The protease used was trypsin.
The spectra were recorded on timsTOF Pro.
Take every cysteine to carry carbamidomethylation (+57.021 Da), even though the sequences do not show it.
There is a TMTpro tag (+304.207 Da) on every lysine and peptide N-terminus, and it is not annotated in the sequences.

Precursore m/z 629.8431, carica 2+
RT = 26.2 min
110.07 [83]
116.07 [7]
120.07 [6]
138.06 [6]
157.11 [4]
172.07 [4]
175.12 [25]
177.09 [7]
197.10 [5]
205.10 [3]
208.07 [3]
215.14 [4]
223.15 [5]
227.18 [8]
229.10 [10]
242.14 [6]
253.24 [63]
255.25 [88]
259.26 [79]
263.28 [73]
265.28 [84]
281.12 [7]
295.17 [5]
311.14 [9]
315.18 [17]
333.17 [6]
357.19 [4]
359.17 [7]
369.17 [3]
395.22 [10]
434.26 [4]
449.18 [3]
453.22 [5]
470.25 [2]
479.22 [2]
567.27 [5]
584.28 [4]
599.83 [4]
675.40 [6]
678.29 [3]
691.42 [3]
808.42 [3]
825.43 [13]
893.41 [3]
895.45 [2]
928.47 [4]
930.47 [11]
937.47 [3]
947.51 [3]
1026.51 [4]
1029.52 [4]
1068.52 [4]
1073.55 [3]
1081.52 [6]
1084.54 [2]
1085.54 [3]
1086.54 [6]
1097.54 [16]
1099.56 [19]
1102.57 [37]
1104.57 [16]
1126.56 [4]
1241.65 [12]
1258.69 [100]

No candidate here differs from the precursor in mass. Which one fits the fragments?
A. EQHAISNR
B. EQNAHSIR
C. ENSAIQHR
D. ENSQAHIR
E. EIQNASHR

Option E, EIQNASHR. For the b and y ions, the match counts are 3 for A, 3 for B, 4 for C, 3 for D and 6 for E.

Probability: 0.95
Ions assigned: 110.07 Imm-H; 157.11 y1-H2O; 175.12 y1; 434.26 b1; 453.22 y4-NH3; 470.25 y4; 567.27 y5-NH3; 675.40 b3; 808.42 y7-NH3; 825.43 y7; 930.47 b6-NH3; 947.51 b6; 1258.69 p